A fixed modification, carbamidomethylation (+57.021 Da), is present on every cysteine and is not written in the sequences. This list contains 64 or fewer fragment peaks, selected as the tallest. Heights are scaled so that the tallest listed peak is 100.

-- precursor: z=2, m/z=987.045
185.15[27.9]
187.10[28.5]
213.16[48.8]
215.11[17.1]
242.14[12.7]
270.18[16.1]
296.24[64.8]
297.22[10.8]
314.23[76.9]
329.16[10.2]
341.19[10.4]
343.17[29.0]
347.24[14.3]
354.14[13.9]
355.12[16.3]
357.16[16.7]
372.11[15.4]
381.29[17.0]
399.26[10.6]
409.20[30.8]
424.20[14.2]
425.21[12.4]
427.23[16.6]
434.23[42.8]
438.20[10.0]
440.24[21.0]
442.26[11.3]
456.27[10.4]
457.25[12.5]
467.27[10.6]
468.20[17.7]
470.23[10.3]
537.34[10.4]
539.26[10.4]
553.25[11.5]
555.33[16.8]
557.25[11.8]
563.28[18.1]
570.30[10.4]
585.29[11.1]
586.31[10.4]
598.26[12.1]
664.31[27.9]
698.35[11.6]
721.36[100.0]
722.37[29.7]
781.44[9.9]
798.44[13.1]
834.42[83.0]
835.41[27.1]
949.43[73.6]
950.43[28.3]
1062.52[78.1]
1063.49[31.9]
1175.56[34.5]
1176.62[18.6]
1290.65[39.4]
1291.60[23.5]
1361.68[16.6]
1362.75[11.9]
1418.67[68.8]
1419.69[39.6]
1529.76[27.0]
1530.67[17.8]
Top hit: VLTLQGADIIDIGTESTVK
Confidence in the match: near certain, 99%
Modifications: none; Formula: C86H149N21O31; Share of listed intensity explained: 74%; Bond coverage: 15 of 18; Measured neutral mass: 1972.075 Da; Residues whose order the peaks leave open: V1-L2, T17-K19
Explained peaks: y7 = 721.36, y8 = 834.42, y10 = 1062.52, b3 = 314.23, y9 = 949.43, y14 = 1418.67, b3-H2O = 296.24, b2 = 213.16, y4 = 434.23, y14 isotope = 1419.69, y12 = 1290.65, y11 = 1175.56, y10 isotope = 1063.49, b4-H2O = 409.20, y7 isotope = 722.37, y9 isotope = 950.43, a2 = 185.15, y6 = 664.31, y8 isotope = 835.41, y15-NH3 = 1529.76, y12 isotope = 1291.60, y11 isotope = 1176.62, y5 = 563.28, y15-NH3 isotope = 1530.67, b5 = 555.33, b4 = 427.23, y13 = 1361.68, y3 = 347.24, b8 = 798.44, y13 isotope = 1362.75, a4 = 399.26, b5-H2O = 537.34, y3-H2O = 329.16, b8-NH3 = 781.44

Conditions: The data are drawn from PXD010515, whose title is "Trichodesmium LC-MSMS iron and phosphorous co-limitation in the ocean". The biological source of the sample is Trichodesmium erythraeum IMS101. Sample conditions: strain: IMS101. Protease used: trypsin. The instrument used was Orbitrap Fusion. Fragment tolerance: 0.5 m/z.